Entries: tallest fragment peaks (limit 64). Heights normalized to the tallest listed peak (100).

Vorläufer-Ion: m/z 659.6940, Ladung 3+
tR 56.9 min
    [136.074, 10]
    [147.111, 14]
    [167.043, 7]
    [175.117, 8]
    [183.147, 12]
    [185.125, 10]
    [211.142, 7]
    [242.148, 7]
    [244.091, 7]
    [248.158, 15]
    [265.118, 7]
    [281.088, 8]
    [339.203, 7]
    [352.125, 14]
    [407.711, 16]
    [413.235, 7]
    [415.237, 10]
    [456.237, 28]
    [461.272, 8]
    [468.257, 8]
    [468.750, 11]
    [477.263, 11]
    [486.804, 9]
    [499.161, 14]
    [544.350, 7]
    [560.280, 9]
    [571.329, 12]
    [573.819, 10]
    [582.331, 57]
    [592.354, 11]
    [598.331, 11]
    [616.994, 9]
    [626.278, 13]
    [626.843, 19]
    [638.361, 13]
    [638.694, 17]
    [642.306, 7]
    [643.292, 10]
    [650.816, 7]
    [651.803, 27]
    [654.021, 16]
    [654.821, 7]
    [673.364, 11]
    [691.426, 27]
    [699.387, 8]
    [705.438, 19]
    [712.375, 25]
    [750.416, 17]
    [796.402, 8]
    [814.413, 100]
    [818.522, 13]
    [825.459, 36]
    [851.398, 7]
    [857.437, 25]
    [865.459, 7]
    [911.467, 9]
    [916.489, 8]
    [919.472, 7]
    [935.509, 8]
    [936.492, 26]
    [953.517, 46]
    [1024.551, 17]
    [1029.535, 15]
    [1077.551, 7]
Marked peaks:
147.111 → y1
248.158 → y2
339.203 → internal PIQ
407.711 → b7(2+)
413.235 → y7(2+)
456.237 → b8(2+)
461.272 → y4
468.257 → y8-18(2+)
468.750 → y8-17(2+)
477.263 → y8(2+)
571.329 → b5
573.819 → y10-17(2+)
582.331 → y10(2+)
598.331 → y5
616.994 → y16(3+)
638.361 → p-64(3+)
638.694 → p-64(3+) isotope
654.021 → p-17(3+)
699.387 → b6
712.375 → y6
750.416 → b7-64
796.402 → b7-18
814.413 → b7
825.459 → y7
865.459 → b15(2+)
911.467 → b8
935.509 → y8-18
936.492 → y8-17
953.517 → y8
1024.551 → b9
Best match: KPM[Oxidation]VVQDPIQLNHNVTK (confidence 99%)
Theoretical neutral mass: 1976.0513 Da; Precursor mass error: +4.5 ppm; Share of listed intensity explained: 60%; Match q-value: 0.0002; Species: Drosophila melanogaster; Order not fixed by the main ion series: P2-V5, N14-V15

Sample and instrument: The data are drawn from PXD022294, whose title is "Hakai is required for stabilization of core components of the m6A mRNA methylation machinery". Origin (species): Drosophila melanogaster. Conditions of this sample: strain: S2R+; material: cells; silac mix: Hakai knockdown (heavy) vs lacZ control knockdown (light), forward. For digestion, trypsin was used. The instrument was Q Exactive Plus, and the fragmentation method was HCD.